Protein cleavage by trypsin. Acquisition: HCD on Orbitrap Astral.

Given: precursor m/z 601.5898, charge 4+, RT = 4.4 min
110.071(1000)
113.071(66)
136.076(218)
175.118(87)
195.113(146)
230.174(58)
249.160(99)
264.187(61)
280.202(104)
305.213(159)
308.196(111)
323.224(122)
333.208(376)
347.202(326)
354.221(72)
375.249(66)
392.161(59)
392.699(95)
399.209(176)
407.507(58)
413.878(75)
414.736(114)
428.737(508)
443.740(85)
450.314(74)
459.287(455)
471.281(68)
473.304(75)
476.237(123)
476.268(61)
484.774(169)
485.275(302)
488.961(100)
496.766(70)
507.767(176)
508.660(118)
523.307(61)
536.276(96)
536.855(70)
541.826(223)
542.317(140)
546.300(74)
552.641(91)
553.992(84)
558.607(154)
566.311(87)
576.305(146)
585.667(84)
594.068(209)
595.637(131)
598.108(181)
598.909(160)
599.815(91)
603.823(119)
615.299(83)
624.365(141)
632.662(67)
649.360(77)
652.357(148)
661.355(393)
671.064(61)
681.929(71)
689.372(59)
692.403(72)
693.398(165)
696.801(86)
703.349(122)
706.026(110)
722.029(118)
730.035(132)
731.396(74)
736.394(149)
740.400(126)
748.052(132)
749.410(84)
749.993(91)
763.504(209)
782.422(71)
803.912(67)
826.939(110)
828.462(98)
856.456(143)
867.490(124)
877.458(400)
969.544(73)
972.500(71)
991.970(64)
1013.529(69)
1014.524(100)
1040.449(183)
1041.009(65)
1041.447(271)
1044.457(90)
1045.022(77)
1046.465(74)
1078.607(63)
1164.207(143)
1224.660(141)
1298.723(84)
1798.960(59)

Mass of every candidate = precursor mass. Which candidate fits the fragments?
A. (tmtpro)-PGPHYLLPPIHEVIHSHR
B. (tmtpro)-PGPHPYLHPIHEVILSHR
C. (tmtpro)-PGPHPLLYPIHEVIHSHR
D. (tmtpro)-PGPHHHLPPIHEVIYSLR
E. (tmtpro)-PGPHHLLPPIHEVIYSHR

A, i.e. (tmtpro)-PGPHYLLPPIHEVIHSHR.

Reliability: secure, 99%
What each peak is:
175.118,y1
399.209,y3
536.276,y4
649.360,y5
877.458,y7
1014.524,y8
507.767,y8++
1224.660,y10
661.355,y11++
459.287,b2
693.398,b4
347.202,b4++
856.456,b5
428.737,b5++
969.544,b6
485.275,b6++
541.826,b7++
828.462,b12++
552.641,b12+++
585.667,b13+++
731.396,y6-NH3
603.823,y10-H2O++
652.357,y11-H2O++
476.268,b6-H2O++
195.113,int(PP)
308.196,int(LPP)
110.071,immonium H
136.076,immonium Y
305.213,tag ion